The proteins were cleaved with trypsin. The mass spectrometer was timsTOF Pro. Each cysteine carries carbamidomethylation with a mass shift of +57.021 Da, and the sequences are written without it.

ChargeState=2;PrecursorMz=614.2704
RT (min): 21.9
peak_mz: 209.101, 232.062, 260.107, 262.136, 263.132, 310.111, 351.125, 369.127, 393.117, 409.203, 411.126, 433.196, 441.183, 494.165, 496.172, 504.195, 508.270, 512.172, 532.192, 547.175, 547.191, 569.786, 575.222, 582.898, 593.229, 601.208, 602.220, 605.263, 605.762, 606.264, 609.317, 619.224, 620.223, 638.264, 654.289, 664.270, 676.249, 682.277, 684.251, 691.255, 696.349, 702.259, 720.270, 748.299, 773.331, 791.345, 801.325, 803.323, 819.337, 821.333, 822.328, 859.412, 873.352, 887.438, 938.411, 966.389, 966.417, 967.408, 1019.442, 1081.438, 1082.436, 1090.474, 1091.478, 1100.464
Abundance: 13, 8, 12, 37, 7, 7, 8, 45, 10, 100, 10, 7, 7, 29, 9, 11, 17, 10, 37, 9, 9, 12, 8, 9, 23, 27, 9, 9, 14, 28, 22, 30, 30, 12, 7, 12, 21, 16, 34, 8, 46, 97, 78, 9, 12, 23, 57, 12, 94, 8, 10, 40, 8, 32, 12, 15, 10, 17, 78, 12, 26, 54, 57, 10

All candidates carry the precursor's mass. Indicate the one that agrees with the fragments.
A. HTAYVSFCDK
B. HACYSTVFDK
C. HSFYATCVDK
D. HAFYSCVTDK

HACYSTVFDK, labeled B.

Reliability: 0.99
Fragment annotation:
209.10: b2
262.14: y2
310.11: b5^2
351.13: b3-H2O
369.13: b3
393.12: CYS-H2O internal
409.20: y3
411.13: CYS internal
504.20: a4
508.27: y4
512.17: CYST internal
532.19: b4
601.21: b5-H2O
605.26: prec-H2O^2
605.76: prec-NH3^2
609.32: y5
619.22: b5
696.35: y6
702.26: b6-H2O
720.27: b6
791.35: a7
801.33: b7-H2O
819.34: b7
859.41: y7
1019.44: y8
1081.44: b9
1090.47: y9
1091.48: y9 M+1